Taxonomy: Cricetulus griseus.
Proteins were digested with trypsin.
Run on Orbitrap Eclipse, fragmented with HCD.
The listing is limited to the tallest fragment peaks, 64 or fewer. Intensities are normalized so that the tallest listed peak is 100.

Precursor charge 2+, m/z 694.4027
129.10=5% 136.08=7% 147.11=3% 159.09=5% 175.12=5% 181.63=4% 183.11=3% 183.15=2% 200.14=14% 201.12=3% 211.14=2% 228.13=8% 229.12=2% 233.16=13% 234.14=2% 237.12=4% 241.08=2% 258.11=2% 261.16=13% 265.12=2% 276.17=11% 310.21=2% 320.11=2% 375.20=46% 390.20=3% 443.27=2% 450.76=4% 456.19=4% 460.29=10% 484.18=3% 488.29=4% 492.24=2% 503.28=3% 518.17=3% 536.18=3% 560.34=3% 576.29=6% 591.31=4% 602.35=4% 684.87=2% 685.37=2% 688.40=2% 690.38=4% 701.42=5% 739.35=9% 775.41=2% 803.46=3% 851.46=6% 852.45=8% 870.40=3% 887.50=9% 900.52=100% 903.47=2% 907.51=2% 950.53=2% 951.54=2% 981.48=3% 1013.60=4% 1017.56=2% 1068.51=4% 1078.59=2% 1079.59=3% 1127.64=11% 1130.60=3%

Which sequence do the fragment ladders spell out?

The precursor m/z of 694.4027 at charge 2+ translates to a neutral mass of 1386.791 Da.

Starting from water plus a proton (19.018), the y series reads from the C-terminus:
y1 175.12: +156.10 = R
y2 276.17: +101.05 = T
y4 492.24: +216.07 = tentatively D + T, or E + S, order unknown
y5 591.31: +99.07 = V
y6 690.38: +99.07 = V
y7 803.46: +113.08 = L/I
y8 900.52: +97.06 = P
y9 1013.60: +113.08 = L/I
y10 1127.64: +114.04 = N
From the last y ion to the whole peptide (MH+): 260.16 = tentatively F + L/I, order unknown

Series: b; read from: N-terminus; start: a proton (1.007):
b2 261.16: +260.15 = tentatively F + L/I, order unknown
b3 375.20: +114.04 = N
b4 488.29: +113.09 = L/I

Sequence with mass gaps: <260.15>NLPLVV<216.07>TR. L is written for L/I.

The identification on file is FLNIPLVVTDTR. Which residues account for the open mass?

260.15 = FL (calculated 260.152)
216.07 = TD (calculated 216.075)
The whole peptide comes to 1386.787 Da, against 1386.791 measured.

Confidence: 0.99
Identified fragments:
- 175.12: y1
- 276.17: y2
- 492.24: y4
- 591.31: y5
- 690.38: y6
- 803.46: y7
- 900.52: y8
- 450.76: y8++
- 1013.60: y9
- 1127.64: y10
- 261.16: b2
- 375.20: b3
- 488.29: b4
- 233.16: a2
- 460.29: a4
- 183.11: VT-H2O internal
- 183.15: IP-CO internal
- 200.14: LN-CO internal
- 201.12: VT internal
- 211.14: IP internal
- 228.13: LN internal
- 310.21: PLV internal
Likely co-fragmented peptide: EEGWWVVIGDAK/2 at m/z 694.85, with y1 147.11, y4 390.20, y5 503.28, y6 602.35, y7 701.42, y8 887.50, y10 1130.60